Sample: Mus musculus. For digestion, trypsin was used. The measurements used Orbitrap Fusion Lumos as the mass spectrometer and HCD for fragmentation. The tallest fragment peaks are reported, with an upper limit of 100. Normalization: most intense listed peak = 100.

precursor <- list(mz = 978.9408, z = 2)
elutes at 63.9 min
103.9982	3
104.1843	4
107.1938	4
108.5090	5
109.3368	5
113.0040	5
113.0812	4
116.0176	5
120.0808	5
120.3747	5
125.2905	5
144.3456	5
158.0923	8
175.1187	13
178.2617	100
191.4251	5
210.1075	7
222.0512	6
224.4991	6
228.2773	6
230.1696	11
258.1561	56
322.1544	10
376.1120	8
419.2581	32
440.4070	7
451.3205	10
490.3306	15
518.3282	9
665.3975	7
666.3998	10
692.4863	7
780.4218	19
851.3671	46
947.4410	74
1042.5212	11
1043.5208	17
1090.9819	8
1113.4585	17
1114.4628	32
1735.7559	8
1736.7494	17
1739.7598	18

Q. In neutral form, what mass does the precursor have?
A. 1955.867 Da; that is (m/z − 1.00728) times 2.

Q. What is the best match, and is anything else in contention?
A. (tmtpro)-NVFDFDSYNNDM(ox)R
Chance of being right: 99%

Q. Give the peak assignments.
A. 175.1187 [y1] | 322.1544 [y2] | 419.2581 [b1] | 518.3282 [b2] | 665.3975 [b3] | 780.4218 [b4] | 1042.5212 [b6] | 158.0923 [y1-NH3] | 258.1561 [y2-CH4SO] | 851.3671 [y7-CH4SO] | 1113.4585 [y9-CH4SO] | 490.3306 [a2] | 120.0808 [F immonium]

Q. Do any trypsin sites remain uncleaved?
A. It has none.

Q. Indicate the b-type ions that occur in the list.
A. b1, b2, b3, b4 and b6.